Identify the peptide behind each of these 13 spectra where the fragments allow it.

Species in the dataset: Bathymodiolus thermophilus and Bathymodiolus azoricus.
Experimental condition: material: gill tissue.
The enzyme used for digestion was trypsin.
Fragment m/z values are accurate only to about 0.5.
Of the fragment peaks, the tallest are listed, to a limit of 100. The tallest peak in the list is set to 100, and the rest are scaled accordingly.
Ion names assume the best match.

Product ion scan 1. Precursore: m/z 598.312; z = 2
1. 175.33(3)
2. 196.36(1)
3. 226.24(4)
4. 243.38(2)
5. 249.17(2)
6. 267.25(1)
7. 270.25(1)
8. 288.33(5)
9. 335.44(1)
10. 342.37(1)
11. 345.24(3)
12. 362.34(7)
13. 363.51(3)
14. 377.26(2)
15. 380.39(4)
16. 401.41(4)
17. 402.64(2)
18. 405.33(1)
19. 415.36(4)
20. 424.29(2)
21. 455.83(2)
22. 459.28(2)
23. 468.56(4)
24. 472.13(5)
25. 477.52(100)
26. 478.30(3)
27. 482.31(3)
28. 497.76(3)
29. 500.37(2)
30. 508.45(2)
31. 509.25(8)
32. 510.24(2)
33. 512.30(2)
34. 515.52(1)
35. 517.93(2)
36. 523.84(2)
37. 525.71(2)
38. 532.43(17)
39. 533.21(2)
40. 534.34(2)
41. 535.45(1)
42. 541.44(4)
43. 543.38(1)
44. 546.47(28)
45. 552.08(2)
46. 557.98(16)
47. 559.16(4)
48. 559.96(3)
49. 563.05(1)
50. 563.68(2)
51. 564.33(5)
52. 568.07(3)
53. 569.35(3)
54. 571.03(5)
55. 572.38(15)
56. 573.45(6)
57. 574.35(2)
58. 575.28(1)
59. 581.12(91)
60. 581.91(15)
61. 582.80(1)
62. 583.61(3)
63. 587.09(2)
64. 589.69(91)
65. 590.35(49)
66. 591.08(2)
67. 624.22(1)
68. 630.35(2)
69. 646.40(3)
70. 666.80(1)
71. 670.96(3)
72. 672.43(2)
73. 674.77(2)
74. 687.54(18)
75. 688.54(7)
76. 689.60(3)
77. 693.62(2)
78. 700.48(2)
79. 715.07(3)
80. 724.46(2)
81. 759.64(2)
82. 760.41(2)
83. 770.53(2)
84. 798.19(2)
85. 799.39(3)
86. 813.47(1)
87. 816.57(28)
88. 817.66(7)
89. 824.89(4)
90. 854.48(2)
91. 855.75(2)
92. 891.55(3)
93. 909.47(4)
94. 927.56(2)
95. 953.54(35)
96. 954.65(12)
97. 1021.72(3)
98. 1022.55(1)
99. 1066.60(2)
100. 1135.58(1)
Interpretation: not identified

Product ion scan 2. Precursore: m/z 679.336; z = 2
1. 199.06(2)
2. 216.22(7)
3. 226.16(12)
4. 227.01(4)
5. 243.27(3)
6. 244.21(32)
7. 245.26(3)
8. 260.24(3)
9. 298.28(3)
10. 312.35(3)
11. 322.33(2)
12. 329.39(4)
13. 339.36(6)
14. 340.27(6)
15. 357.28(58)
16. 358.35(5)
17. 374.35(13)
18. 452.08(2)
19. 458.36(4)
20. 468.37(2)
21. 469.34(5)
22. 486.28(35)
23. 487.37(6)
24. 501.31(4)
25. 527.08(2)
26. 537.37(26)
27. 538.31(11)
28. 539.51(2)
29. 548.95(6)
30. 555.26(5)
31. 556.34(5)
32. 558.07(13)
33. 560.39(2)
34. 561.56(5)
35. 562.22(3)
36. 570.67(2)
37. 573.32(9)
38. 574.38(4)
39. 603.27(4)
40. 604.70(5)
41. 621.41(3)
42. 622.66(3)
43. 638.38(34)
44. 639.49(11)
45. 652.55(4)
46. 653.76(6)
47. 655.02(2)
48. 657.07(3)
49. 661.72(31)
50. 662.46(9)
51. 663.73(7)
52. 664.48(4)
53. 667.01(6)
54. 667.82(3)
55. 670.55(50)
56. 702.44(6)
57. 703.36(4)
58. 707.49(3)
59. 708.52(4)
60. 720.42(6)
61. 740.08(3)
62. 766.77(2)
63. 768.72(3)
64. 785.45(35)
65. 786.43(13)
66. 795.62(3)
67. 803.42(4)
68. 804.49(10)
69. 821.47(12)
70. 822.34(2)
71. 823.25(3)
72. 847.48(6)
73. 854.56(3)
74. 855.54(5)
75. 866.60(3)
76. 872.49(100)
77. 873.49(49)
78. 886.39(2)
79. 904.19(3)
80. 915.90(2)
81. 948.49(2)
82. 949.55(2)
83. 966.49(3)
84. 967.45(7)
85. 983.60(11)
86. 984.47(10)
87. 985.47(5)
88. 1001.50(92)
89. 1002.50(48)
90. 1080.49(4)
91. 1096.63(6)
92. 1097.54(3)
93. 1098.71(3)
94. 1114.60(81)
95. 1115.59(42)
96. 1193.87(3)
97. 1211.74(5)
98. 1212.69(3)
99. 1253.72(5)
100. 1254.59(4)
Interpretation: no peptide assigned

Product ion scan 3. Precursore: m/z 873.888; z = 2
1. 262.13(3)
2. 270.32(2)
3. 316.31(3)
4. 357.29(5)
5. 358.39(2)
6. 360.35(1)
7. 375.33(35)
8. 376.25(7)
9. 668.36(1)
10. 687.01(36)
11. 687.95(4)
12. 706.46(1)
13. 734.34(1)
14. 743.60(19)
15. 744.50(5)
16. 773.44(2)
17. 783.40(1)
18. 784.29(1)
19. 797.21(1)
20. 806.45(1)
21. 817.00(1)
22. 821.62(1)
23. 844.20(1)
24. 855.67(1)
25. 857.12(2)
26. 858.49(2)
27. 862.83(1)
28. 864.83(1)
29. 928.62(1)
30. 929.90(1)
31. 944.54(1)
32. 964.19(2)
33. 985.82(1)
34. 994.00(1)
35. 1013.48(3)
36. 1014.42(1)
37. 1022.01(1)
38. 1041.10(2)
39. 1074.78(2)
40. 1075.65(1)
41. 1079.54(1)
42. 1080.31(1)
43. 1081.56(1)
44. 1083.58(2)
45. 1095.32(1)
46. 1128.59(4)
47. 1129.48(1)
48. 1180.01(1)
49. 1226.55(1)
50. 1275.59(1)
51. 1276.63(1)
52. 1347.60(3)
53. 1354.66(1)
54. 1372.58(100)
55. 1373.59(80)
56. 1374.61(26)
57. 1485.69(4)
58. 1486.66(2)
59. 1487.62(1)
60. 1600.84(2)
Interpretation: no confident match

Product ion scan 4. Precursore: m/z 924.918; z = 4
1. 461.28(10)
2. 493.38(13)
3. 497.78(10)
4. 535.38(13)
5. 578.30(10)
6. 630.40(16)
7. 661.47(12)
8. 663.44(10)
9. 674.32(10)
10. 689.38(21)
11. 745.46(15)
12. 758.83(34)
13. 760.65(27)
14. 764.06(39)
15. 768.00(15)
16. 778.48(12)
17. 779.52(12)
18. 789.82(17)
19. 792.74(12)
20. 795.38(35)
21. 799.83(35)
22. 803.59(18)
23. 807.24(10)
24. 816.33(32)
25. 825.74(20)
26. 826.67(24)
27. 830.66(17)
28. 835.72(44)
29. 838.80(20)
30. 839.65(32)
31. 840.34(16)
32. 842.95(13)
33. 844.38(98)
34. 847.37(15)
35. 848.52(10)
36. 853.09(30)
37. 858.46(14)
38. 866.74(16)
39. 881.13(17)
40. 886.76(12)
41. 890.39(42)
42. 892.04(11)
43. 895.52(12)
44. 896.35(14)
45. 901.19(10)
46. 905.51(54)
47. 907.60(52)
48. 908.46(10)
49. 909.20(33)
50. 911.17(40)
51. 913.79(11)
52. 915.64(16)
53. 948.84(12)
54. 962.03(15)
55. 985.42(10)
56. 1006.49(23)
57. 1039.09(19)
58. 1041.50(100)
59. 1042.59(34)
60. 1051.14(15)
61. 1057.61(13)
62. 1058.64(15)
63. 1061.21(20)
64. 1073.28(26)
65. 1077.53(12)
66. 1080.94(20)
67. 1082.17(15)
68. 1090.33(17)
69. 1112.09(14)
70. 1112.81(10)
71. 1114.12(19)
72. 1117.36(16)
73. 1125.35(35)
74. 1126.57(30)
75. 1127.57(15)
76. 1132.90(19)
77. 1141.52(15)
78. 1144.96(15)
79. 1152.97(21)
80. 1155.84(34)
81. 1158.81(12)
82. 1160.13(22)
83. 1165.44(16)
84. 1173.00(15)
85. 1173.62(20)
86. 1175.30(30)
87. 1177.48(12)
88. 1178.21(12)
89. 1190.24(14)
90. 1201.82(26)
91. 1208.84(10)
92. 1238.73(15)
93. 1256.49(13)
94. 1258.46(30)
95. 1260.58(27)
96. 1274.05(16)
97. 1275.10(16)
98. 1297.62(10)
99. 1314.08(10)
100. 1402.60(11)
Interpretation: unknown

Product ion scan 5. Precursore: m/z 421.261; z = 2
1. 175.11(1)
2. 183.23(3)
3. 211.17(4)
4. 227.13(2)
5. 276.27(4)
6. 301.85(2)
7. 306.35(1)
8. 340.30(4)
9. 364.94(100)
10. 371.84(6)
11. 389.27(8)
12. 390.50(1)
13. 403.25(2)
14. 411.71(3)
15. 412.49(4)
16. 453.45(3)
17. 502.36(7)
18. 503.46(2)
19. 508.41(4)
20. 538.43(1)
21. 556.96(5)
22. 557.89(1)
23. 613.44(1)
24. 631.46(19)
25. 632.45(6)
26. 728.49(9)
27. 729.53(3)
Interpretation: not identified

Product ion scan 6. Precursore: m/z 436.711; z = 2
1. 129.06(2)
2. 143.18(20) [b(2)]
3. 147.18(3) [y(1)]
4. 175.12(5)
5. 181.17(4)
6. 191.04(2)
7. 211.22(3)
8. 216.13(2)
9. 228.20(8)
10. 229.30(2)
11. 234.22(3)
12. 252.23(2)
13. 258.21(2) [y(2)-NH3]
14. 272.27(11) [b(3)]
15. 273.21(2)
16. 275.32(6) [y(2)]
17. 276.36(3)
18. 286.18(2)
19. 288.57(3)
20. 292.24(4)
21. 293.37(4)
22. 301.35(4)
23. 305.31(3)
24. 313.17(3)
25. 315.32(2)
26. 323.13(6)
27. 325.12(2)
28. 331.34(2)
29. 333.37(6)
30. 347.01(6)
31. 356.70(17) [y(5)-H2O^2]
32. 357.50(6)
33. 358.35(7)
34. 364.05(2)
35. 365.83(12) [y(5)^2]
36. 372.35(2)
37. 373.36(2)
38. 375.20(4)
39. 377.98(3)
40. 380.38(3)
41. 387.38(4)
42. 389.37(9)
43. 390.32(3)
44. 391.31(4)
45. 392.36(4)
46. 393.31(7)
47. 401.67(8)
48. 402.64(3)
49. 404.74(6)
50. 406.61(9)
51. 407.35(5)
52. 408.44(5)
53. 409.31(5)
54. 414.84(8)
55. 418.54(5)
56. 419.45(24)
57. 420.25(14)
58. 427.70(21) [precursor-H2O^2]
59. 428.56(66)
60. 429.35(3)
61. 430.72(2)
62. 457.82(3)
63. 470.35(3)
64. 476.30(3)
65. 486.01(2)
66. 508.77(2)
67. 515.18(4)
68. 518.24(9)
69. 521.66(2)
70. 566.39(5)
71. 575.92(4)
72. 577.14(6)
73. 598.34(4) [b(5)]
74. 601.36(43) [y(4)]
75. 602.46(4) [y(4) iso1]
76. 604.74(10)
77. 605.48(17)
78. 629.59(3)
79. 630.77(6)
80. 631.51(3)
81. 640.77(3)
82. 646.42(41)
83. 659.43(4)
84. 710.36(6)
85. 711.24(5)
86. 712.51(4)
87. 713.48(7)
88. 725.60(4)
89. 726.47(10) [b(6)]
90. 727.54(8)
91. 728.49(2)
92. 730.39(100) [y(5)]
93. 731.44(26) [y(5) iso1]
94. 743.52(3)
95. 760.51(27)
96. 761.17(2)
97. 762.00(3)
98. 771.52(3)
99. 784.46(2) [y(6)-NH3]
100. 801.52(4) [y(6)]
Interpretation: AAEYYQK (30%)

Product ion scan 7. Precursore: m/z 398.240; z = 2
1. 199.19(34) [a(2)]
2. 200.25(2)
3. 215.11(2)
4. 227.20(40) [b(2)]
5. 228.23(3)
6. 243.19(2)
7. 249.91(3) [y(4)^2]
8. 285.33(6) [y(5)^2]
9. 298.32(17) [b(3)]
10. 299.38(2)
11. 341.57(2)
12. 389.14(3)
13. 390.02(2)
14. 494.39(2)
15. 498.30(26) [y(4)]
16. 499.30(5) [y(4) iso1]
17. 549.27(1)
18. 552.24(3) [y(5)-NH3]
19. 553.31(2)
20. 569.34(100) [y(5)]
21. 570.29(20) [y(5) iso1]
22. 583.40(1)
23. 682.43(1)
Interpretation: IIAPPER (70%)

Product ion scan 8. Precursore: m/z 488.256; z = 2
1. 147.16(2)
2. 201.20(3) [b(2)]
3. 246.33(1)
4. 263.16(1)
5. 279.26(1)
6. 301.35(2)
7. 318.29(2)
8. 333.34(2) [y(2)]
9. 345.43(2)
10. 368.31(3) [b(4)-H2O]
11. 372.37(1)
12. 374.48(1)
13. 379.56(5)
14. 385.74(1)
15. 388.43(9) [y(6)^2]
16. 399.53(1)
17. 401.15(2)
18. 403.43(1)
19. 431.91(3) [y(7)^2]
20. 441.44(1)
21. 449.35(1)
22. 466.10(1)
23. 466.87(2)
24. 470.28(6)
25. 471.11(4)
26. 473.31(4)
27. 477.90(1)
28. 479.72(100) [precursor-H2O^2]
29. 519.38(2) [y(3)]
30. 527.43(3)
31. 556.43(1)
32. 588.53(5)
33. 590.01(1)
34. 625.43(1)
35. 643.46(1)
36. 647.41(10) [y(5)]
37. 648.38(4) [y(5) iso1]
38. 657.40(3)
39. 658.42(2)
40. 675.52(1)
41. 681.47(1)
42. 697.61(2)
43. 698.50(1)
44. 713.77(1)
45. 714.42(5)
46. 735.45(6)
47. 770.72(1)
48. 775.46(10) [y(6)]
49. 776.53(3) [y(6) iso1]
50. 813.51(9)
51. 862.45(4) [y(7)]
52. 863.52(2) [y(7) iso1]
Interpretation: LSQGAWWK (95%)

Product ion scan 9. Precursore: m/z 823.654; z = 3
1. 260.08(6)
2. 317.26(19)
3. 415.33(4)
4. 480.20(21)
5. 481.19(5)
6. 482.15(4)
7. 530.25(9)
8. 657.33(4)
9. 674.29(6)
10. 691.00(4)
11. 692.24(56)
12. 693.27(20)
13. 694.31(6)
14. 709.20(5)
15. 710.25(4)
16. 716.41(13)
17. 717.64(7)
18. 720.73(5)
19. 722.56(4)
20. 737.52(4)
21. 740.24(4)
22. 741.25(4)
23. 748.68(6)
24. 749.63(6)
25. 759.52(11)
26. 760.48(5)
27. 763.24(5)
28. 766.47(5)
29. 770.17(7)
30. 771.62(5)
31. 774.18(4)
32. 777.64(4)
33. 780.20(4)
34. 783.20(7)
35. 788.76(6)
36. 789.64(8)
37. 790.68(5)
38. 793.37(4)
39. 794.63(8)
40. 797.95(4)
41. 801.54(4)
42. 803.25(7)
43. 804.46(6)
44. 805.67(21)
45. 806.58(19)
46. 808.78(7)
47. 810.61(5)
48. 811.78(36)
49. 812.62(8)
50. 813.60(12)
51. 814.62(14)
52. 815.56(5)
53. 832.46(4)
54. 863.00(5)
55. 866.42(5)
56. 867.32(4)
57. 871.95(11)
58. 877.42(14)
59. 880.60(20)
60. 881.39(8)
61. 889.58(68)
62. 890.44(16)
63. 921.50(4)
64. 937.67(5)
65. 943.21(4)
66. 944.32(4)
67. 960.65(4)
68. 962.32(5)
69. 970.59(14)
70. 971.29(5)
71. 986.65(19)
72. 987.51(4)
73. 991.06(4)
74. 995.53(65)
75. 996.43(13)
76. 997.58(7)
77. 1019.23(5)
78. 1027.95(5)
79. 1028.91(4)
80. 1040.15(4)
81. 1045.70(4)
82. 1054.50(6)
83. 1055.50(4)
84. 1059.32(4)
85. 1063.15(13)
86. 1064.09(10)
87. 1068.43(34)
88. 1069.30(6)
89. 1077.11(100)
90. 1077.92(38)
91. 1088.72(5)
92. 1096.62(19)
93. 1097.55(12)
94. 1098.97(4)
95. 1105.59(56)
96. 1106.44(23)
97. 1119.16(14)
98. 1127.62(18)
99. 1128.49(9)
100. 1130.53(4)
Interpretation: unassigned

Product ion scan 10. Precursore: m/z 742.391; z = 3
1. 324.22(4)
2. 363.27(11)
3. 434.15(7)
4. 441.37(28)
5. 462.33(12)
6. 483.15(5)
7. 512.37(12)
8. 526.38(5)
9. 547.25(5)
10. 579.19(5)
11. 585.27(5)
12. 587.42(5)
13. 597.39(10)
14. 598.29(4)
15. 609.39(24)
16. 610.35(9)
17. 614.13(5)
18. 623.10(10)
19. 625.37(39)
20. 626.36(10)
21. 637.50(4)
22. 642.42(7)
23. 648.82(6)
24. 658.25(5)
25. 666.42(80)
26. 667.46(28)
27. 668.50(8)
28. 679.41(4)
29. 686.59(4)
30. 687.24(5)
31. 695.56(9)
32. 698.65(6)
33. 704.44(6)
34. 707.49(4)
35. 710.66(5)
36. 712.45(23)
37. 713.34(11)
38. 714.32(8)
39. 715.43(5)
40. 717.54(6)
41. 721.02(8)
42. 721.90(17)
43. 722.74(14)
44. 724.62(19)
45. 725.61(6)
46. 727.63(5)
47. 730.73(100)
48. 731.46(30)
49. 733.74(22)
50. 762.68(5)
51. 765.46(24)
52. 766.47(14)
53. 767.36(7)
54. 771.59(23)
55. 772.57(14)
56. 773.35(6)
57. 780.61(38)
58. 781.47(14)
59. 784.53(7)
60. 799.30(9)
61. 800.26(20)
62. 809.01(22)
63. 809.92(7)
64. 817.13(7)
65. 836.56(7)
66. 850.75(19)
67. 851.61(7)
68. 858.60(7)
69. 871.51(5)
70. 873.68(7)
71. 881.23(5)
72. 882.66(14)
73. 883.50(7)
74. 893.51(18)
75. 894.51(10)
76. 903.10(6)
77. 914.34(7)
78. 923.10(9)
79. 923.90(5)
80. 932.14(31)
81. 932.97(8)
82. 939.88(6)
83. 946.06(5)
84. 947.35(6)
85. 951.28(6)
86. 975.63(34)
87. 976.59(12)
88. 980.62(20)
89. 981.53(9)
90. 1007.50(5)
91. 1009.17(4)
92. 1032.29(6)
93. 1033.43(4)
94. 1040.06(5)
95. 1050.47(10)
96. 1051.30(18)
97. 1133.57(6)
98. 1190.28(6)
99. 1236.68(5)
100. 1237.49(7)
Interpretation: unassigned

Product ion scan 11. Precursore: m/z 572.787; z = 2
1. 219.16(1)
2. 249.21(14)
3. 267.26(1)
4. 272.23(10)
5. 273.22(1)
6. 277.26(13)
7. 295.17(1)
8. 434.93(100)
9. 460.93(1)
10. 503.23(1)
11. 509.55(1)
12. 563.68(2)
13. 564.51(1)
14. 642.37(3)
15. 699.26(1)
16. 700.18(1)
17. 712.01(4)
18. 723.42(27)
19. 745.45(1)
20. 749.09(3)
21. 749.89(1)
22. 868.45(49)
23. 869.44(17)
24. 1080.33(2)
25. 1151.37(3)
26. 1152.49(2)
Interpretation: unidentified

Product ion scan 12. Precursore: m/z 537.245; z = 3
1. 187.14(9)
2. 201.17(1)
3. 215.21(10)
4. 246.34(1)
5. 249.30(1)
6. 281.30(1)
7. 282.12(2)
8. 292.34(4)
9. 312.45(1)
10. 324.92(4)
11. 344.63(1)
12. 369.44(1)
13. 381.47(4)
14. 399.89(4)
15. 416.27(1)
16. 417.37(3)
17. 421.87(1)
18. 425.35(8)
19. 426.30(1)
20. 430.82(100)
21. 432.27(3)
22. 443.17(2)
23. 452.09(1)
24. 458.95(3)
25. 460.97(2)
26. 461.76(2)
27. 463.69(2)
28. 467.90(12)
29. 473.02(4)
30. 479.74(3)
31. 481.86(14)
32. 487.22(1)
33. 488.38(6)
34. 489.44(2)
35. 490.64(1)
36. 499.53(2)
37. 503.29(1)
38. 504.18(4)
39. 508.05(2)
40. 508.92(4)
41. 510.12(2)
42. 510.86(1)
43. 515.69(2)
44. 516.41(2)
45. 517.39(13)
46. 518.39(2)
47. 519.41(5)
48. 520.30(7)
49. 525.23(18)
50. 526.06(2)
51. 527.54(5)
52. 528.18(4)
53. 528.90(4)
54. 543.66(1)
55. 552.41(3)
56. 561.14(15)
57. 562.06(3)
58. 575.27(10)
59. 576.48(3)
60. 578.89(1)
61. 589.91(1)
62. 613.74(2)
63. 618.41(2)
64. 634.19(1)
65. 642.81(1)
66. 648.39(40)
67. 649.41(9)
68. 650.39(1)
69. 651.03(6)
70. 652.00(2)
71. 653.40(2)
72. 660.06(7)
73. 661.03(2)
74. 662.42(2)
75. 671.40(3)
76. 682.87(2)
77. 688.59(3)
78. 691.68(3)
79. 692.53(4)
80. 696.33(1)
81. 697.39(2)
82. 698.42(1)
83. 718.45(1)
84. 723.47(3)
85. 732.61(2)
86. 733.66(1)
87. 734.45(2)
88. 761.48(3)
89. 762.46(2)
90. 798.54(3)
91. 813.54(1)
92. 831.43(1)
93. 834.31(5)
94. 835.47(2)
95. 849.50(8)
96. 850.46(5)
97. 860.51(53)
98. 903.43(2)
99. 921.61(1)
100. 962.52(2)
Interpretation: none found

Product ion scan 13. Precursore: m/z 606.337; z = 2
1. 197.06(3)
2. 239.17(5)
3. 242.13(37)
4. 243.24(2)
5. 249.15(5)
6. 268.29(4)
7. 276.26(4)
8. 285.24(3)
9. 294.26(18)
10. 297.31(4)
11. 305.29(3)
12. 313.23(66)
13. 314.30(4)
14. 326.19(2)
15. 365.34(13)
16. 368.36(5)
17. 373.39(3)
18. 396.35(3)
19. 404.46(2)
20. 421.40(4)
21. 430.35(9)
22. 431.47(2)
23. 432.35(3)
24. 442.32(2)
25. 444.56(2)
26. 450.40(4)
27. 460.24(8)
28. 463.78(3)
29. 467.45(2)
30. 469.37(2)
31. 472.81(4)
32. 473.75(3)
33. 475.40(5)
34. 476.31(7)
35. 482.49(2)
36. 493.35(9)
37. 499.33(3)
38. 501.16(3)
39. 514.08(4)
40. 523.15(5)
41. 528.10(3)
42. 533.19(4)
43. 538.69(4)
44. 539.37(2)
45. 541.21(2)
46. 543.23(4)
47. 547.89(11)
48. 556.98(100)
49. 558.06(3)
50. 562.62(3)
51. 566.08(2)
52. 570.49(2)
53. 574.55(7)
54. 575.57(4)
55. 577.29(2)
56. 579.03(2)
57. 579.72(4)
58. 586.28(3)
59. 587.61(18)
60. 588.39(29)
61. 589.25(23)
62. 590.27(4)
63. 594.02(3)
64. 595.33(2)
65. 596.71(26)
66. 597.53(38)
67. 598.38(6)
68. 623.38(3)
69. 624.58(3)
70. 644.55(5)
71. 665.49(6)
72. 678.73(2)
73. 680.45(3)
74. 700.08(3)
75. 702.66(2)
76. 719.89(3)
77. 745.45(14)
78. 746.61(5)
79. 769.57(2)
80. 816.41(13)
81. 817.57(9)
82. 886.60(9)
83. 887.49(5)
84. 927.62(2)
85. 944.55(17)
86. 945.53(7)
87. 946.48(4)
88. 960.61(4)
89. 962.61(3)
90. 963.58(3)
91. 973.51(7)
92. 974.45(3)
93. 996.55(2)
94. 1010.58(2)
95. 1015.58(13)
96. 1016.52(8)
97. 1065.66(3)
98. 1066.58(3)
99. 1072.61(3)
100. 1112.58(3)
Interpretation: unassigned